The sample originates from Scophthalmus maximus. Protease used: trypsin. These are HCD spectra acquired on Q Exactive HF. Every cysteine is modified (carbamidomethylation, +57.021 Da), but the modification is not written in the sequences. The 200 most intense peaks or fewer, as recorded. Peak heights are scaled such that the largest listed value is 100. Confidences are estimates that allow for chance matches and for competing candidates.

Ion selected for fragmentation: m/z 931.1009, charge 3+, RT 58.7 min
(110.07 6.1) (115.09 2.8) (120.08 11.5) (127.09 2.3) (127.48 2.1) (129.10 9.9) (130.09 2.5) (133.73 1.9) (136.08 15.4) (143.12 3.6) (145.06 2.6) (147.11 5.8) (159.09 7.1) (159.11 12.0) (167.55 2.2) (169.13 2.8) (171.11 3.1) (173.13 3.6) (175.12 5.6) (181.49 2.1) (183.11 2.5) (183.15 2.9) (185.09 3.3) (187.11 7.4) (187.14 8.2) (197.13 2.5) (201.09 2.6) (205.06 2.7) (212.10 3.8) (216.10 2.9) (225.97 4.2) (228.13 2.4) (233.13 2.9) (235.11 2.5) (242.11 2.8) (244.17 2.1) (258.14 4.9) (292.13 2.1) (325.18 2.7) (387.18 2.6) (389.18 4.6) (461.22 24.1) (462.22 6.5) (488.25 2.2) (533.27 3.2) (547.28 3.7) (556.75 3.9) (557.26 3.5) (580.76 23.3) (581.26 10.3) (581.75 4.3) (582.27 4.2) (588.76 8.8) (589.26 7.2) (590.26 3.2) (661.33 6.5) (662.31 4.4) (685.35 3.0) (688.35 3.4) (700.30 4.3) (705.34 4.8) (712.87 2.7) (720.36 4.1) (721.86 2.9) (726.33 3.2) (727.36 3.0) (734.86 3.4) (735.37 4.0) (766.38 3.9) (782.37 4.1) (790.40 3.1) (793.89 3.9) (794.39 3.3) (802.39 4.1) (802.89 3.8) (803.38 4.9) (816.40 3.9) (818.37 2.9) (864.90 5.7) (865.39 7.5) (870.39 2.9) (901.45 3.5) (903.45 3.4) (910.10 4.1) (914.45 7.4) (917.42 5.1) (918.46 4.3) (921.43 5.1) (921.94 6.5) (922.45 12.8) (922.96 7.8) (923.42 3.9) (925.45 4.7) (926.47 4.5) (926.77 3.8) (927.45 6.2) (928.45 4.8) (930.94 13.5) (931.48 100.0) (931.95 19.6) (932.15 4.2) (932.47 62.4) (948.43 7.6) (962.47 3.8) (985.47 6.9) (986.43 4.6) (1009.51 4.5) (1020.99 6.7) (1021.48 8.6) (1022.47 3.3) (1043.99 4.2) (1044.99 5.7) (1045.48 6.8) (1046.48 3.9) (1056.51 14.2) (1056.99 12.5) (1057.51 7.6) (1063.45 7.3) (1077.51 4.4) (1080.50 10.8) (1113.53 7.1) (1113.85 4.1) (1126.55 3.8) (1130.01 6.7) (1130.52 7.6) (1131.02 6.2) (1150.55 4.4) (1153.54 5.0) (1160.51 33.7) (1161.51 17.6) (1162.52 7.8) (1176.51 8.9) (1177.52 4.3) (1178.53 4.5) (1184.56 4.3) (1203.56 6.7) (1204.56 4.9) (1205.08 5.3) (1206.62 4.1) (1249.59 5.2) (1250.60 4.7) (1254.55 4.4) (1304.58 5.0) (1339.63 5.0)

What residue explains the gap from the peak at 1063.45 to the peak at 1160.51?
Taking the difference yields 97.06, in agreement with proline (P), residue mass 97.05.

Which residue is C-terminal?
Lysine (K).

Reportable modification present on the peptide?
Yes, list oxidation on M5 and deamidation on N17.

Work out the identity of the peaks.
y_1 (147.11), y_4 (461.22), y_6 (705.34), y_9 (948.43), y_10 (1063.45), y_11 (1160.51), y_11++ (580.76), y_19++ (1044.99), y_23++ (1254.55), y_25++ (1339.63), b_2 (171.11), b_5 (488.25), b_11++ (547.28), b_12 (1206.62), b_13++ (661.33), b_14++ (734.86), b_15++ (816.40), b_17++ (922.45), b_20++ (1043.99), y_1-H2O (129.10), y_1-NH3 (130.09), b_6-H2O (557.26), b_7-H2O (685.35), b_8-H2O (782.37), a_2 (143.12), int. GLG (228.13), int. QPV (325.18), immonium H (110.07), immonium F (120.08), immonium Y (136.08), y_4 iso1 (462.22), y_11++ iso1 (581.26), b_14++ iso1 (735.37), b_17++ iso1 (922.96), y_11 iso1 (1161.51)

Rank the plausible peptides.
LGLGM[Oxidation]SQPVGHIDFYPN[Deamidated]GGELMPGCK (98%)

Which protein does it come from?
Triacylglycerol lipase (SMAX5B_008514, A0A2U9CD14), residues 230 to 255.

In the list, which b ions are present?
b2, b5, b11, b12, b13, b14, b15, b17 and b20.

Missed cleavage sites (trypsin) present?
The peptide contains none.

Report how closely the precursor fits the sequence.
Error -0.2 ppm vs. calculated m/z 931.1011.